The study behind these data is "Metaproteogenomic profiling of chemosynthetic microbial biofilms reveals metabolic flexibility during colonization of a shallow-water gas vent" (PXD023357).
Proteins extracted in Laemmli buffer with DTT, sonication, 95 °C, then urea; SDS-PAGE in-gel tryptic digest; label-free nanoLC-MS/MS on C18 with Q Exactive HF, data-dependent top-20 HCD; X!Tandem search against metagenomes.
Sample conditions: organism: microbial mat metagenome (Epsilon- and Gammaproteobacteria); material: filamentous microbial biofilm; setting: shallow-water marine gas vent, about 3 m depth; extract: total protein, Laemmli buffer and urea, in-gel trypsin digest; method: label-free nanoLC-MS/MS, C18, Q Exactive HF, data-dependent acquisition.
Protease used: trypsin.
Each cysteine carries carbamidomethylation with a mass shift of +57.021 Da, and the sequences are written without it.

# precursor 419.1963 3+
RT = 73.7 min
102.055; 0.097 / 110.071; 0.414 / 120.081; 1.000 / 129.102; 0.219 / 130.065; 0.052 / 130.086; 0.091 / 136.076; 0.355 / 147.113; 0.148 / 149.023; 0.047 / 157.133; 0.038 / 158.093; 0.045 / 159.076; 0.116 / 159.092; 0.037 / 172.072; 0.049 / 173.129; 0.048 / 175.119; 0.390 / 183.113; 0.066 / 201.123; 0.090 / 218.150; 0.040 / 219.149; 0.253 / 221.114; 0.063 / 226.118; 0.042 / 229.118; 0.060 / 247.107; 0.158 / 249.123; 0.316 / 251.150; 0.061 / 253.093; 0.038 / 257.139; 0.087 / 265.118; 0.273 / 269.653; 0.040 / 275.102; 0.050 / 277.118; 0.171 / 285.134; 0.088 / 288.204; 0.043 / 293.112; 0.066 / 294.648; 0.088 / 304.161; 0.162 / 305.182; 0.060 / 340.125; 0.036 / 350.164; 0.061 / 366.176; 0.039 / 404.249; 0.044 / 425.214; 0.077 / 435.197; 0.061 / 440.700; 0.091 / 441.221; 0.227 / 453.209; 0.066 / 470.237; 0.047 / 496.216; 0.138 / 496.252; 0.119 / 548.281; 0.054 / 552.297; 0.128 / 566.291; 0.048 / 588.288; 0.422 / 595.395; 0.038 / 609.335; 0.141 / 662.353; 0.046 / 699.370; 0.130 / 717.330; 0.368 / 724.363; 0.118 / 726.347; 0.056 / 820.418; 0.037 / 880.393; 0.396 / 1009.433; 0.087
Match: VFEYEFHER
How sure: 0.99
Modified residues: none; Molecular formula: C59H78N14O17; Theoretical neutral mass: 1254.5669 Da; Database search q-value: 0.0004; Observed mass: 1254.567 Da; Residues the ladder does not order: V1-F2
Peak labels:
120.081  immonium F
588.288  y4
110.071  immonium H
880.393  y6
175.119  y1
717.330  y5
136.076  immonium Y
249.123  internal FE-CO
265.118  internal EY-CO
219.149  a2
441.221  y3
277.118  internal FE
304.161  y2
496.216  y7-H2O 2+
102.055  immonium E
440.700  y6 2+
285.134  internal FH
294.648  y4 2+
1009.433  y7
257.139  internal FH-CO
293.112  internal EY
221.114  y3 2+
350.164  y5-H2O 2+
275.102  internal EY-H2O
158.093  y1-NH3